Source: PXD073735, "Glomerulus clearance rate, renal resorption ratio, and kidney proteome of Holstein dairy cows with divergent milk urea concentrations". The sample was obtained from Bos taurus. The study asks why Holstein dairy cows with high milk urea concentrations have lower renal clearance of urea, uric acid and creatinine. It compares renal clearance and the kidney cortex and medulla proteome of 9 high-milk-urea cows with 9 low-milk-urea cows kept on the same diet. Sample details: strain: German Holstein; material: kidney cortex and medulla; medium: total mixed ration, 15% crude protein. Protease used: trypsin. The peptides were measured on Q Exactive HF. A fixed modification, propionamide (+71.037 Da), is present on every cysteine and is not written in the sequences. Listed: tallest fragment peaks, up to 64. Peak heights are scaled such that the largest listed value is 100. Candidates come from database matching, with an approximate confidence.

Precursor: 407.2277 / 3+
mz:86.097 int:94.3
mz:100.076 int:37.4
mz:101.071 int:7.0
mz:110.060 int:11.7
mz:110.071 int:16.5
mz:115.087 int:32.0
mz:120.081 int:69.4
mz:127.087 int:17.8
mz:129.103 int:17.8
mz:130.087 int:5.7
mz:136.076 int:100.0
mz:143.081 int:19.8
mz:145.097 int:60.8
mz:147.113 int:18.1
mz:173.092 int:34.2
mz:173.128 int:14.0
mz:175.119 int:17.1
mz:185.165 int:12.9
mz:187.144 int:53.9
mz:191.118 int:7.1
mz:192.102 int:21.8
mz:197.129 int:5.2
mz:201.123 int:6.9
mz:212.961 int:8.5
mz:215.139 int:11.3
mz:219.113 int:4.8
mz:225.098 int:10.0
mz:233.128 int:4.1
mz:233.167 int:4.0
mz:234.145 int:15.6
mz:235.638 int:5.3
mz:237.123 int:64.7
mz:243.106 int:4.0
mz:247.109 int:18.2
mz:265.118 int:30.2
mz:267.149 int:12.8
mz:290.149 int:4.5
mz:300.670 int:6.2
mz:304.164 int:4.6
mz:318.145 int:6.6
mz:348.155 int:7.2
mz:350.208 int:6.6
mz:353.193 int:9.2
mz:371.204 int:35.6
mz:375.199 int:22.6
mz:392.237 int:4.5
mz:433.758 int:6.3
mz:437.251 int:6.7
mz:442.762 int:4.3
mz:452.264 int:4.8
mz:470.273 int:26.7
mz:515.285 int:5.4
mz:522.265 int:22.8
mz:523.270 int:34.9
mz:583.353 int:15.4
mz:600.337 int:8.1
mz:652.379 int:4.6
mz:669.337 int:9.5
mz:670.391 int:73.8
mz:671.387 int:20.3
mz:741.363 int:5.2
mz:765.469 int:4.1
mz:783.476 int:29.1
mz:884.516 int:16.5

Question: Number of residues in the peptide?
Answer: 11 residues.

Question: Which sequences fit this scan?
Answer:
1. ATYTISIVHSK, 0.99

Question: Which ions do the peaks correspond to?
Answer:
- 86.097: immonium L/I
- 110.071: immonium H
- 129.103: y1-H2O
- 130.087: y1-NH3
- 136.076: immonium Y
- 145.097: a2
- 147.113: y1
- 173.092: b2
- 173.128: internal IS-CO
- 187.144: internal TI-CO
- 197.129: internal TI-H2O
- 201.123: internal IS
- 215.139: internal TI
- 225.098: internal HS
- 234.145: y2
- 235.638: y4++
- 237.123: internal TY-CO
- 247.109: internal TY-H2O
- 265.118: internal TY
- 318.145: b3-H2O
- 353.193: y3-H2O
- 371.204: y3
- 392.237: y7++
- 433.758: y8-H2O++
- 437.251: internal SIVH
- 442.762: y8++
- 452.264: y4-H2O
- 470.273: y4
- 515.285: y9-H2O++
- 583.353: y5
- 652.379: y6-H2O
- 670.391: y6
- 765.469: y7-H2O
- 783.476: y7
- 884.516: y8

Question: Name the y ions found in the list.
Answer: y1, y2, y3, y4, y5, y6, y7 and y8.

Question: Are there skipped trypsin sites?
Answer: None.

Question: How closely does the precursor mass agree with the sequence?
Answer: The m/z calculates to 407.2276, so the error is +0.4 ppm.

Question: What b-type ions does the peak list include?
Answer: b2.